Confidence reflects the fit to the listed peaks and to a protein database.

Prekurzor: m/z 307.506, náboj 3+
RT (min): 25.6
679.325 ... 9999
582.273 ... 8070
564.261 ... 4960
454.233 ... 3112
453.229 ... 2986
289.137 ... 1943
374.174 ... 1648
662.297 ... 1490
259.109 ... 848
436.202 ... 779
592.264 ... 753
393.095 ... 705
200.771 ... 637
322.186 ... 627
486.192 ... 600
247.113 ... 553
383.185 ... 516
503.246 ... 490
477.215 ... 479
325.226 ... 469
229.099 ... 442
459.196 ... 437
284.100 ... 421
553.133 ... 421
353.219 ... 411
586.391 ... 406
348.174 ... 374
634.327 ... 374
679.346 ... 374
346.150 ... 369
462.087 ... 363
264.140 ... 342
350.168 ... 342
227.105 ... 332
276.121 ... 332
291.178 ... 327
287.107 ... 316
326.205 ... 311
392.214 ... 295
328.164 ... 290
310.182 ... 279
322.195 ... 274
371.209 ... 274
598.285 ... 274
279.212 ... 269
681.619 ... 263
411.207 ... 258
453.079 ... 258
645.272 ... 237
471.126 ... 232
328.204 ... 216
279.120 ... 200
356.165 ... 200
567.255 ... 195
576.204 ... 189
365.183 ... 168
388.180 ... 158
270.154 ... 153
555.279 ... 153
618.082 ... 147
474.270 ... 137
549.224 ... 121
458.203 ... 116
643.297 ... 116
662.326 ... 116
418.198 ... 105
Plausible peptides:
* LKPEFMR - 80%
Peak labels: 227.105: internal PE, 289.137: y2-NH3, 365.183: b6-NH3 2+, 374.174: internal PEF, 436.202: y3-NH3, 453.229: y3, 564.261: y4-H2O, 582.273: y4, 662.297: y5-NH3, 679.325: y5

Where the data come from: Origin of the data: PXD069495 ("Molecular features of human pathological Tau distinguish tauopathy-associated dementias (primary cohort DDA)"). The sample is from Homo sapiens. The sample: material: cerebral cortex; clinical group: chronic traumatic encephalopathy; extract: sarkosyl-insoluble fraction. Enzymatic digestion was performed using trypsin. Which instrument? timsTOF Pro.